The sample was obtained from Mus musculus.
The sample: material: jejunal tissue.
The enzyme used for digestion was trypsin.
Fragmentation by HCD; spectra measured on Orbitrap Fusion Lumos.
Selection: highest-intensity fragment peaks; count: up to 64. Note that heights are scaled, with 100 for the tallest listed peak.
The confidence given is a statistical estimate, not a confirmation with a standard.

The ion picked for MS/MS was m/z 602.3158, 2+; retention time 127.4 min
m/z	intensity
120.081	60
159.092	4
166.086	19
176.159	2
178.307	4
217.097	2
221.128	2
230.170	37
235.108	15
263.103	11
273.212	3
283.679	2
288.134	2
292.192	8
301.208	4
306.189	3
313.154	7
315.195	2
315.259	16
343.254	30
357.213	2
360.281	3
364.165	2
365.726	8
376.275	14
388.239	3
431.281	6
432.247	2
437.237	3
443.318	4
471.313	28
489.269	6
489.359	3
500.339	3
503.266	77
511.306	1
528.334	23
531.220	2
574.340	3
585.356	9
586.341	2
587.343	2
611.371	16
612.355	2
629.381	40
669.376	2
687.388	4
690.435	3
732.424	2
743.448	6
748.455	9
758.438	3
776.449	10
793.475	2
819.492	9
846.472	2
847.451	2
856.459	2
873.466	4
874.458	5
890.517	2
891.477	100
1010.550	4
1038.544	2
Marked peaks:
  166.086 y1 +F
  313.154 y2 +F
  343.254 b1 +[TMT6plex]-I
  471.313 b2 +Q
  528.334 b3 +G
  629.381 b4 +T
  776.449 b5 +F
  891.477 b6 +D
  1038.544 b7 +F
  511.306 b3-NH3
  611.371 b4-H2O
  612.355 b4-NH3
  758.438 b5-H2O
  873.466 b6-H2O
  874.458 b6-NH3
  315.259 a1
  443.318 a2
  500.339 a3
  748.455 a5
  1010.550 a7
  235.108 internal-FD-CO
  263.103 internal-FD
  120.081 imm(F)
  230.170 intact tag
Assignment: [TMT6plex]-IQGTFDFF (confident)
Modified residues: a TMT 6/10/11-plex tag on the N-terminus
Theoretical neutral mass: 1202.6175 Da
Precursor mass error: -0.3 ppm
Matched intensity: 67%
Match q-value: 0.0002
Protein: Lactase/phlorizin hydrolase (Lct, F8VPT3)
Location: 1675-1682
Organism: Mus musculus
Observed mass: 1202.617 Da
Peptide ends: one end was not made by the enzyme